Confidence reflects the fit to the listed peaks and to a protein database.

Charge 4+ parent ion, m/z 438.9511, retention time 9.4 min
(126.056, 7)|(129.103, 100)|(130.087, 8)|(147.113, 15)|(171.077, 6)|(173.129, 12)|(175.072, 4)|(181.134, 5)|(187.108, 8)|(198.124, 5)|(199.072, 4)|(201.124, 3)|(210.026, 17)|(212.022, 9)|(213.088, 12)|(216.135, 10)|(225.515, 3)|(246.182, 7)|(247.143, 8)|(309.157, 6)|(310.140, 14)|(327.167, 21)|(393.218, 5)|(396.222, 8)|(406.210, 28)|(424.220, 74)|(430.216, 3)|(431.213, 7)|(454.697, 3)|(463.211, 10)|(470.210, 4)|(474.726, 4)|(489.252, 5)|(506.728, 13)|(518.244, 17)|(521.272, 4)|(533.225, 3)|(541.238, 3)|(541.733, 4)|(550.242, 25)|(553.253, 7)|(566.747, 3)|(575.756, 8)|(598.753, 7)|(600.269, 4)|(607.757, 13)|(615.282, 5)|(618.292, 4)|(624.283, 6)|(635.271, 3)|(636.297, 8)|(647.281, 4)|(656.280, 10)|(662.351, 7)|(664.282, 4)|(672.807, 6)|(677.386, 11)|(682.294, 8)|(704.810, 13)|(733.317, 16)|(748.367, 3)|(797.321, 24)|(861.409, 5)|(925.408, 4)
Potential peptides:
1. ESKPPDSSKDEC[Carbamidomethyl]M[Oxidation]VK	very strong, 99%
Calculated monoisotopic mass: 1751.7706 Da
Precursor error: +2.7 ppm
Order not fixed by the main ion series: E1-K3
What each peak is: {"129.103": "y1-H2O", "130.087": "y1-NH3", "147.113": "y1", "175.072": "SS internal", "198.124": "SK-H2O internal", "199.072": "b2-H2O", "213.088": "PD internal", "216.135": "SK internal", "246.182": "y2", "310.140": "PPD internal", "327.167": "b3-H2O", "393.218": "y3", "424.220": "b4-H2O", "431.213": "y7-CH4SO^2", "454.697": "y7-NH3^2", "463.211": "y7^2", "470.210": "y12^3", "474.726": "y8-CH4SO^2", "489.252": "y4-CH4SO", "506.728": "y8^2", "518.244": "y9-CH4SO^2", "521.272": "b5-H2O", "541.238": "y9-H2O^2", "541.733": "y9-NH3^2", "550.242": "y9^2", "553.253": "y4", "575.756": "y10-CH4SO^2", "598.753": "y10-H2O^2", "607.757": "y10^2", "618.292": "y5-CH4SO", "624.283": "y11-CH4SO^2", "636.297": "b6-H2O", "647.281": "y11-H2O^2", "656.280": "y11^2", "664.282": "y5-H2O", "672.807": "y12-CH4SO^2", "682.294": "y5", "704.810": "y12^2", "733.317": "y6-CH4SO", "797.321": "y6", "925.408": "y7"}

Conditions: This sample is of Homo sapiens origin. Experimental condition: material: conditioned medium; extract: GFP-trap immunoprecipitation after DTBP cross-linking. The digesting enzyme was trypsin. How were the spectra acquired? On Q Exactive HF, using HCD.